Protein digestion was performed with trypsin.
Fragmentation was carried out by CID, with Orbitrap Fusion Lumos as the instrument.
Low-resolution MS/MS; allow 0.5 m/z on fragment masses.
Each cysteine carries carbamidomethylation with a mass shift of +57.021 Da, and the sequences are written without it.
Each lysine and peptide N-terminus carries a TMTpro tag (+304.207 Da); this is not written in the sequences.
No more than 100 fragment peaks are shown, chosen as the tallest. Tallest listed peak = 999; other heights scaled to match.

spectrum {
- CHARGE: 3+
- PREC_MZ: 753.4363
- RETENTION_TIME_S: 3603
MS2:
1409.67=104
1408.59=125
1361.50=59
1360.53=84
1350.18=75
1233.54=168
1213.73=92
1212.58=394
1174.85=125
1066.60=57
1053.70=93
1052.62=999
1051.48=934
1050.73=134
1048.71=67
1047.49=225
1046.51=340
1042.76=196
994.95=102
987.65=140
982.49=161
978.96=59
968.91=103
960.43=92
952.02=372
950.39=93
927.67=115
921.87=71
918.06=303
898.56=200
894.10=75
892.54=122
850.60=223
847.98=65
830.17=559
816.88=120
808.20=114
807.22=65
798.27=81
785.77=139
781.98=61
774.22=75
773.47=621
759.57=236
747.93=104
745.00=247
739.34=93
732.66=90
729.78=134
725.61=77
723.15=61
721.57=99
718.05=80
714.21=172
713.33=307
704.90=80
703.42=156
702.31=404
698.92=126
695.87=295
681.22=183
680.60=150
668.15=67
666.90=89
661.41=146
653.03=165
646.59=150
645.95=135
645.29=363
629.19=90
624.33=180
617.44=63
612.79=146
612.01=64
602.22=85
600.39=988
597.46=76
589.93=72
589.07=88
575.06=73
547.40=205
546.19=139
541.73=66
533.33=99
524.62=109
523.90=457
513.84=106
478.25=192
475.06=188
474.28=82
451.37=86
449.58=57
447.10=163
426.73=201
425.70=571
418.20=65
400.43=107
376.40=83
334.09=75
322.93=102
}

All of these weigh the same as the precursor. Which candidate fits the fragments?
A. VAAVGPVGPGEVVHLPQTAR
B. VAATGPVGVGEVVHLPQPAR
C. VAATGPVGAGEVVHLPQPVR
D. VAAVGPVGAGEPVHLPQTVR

VAAVGPVGAGEPVHLPQTVR, labeled D. Ion matches (b and y): 14 for A, 10 for B, 7 for C and 21 for D.

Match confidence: secure
Ions assigned: 425.70 y7++; 475.06 b2 or y8++; 523.90 y9++; 546.19 b3; 600.39 y5; 645.29 b4; 681.22 y13++; 702.31 b5; 703.42 b5 isotope; 704.90 b13++; 713.33 y6; 714.21 y6 isotope; 773.47 b14++; 807.22 y16++; 830.17 b15++; 847.98 y17-H2O++; 850.60 y7; 892.54 y18++; 898.56 b7; 1042.76 b19++; 1046.51 y9; 1047.49 y9 isotope; 1212.58 b11; 1213.73 b11 isotope; 1360.53 y13; 1361.50 y13 isotope; 1408.59 b13; 1409.67 b13 isotope